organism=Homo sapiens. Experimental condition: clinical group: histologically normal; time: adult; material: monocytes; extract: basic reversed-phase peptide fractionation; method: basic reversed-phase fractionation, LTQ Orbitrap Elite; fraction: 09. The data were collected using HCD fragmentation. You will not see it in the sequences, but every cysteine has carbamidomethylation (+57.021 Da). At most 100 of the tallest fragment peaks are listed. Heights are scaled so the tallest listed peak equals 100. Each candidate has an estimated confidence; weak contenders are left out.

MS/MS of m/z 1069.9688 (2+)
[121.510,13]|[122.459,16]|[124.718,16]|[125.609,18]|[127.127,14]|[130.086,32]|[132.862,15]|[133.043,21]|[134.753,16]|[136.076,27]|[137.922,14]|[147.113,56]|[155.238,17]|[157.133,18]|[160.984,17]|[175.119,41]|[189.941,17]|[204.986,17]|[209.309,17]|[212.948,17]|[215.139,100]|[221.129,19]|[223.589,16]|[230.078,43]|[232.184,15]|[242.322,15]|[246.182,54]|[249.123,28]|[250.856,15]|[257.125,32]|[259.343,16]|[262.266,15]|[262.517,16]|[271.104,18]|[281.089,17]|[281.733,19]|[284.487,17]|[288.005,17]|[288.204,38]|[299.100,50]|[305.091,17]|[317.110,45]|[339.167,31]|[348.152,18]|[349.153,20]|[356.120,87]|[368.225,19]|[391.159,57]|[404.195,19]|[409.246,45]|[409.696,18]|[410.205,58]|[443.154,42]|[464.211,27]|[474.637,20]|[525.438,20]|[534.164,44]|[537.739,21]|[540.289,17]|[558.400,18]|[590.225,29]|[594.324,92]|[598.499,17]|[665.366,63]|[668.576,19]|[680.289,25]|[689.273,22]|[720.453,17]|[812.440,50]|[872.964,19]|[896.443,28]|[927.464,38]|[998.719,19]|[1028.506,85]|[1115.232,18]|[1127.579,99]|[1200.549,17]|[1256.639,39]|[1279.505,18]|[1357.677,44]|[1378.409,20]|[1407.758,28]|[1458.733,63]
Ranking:
#1 (+43.01)-DASGCFTTEVTDFAGQYVK	99%
Mods: carbamylation on the N-terminus
Theoretical neutral mass: 2137.9263 Da
Source protein: Isoleucine--tRNA ligase, cytoplasmic (IARS1, P41252)
Location: 353-371
Order taken from the database: D1-A2, G4-C5, G15-Q16
Identified fragments: 130.086 (y1-NH3), 133.043 (imm. C(cam)), 136.076 (imm. Y), 147.113 (y1), 221.129 (int(FT-CO)), 230.078 (b2), 246.182 (y2), 249.123 (int(FT)), 257.125 (int(AGQ)), 299.100 (b3-H2O), 305.091 (int(SGC)), 317.110 (b3), 349.153 (int(GQY)), 356.120 (b4-H2O), 404.195 (int(FAGQ)), 409.246 (y3), 534.164 (b5), 594.324 (y5), 665.366 (y6), 812.440 (y7), 927.464 (y8), 1028.506 (y9), 1127.579 (y10), 1256.639 (y11), 1357.677 (y12), 1458.733 (y13)